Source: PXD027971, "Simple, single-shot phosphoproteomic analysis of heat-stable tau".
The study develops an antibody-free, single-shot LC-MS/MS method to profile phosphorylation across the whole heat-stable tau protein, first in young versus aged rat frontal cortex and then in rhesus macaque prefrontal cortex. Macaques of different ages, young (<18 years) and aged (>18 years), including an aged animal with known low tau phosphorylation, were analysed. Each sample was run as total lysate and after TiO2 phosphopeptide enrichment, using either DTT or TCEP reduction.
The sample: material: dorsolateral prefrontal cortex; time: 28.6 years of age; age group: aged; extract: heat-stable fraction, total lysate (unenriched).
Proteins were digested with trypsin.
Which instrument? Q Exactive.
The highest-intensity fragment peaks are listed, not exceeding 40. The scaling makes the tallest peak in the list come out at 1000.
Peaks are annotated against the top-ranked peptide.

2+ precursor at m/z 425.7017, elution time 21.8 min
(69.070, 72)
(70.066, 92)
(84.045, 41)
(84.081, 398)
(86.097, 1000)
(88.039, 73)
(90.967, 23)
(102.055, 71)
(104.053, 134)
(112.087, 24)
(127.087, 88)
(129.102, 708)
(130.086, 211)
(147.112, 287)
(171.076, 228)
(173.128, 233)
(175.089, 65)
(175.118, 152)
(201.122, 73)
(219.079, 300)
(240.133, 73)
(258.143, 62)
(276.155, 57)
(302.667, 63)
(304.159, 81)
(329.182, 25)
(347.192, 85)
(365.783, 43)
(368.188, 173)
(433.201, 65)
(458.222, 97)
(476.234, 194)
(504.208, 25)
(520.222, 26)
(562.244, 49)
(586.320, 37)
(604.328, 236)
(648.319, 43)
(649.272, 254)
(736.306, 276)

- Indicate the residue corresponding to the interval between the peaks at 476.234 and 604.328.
  A gap of 128.094 fits lysine (K), residue mass 128.095.

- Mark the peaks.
  84.045 imm. E-H2O | 84.081 imm. K-NH3 | 88.039 a1+ | 102.055 imm. E | 104.053 imm. M | 129.102 y1-H2O+ | 130.086 y1-NH3+ | 147.112 y1+ | 219.079 a2+ | 258.143 y2-H2O+ | 276.155 y2+ | 302.667 y5++ | 329.182 y3-H2O+ | 347.192 y3+ | 368.188 y6++ | 458.222 y4-H2O+ | 476.234 y4+ | 504.208 b4+ | 586.320 y5-H2O+ | 604.328 y5+

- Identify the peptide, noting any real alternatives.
  - DMKEAEK | 0.99

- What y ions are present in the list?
  y1, y2, y3, y4, y5 and y6.

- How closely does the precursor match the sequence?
  Taking 425.7024 as the calculated m/z, the error equals -1.6 ppm.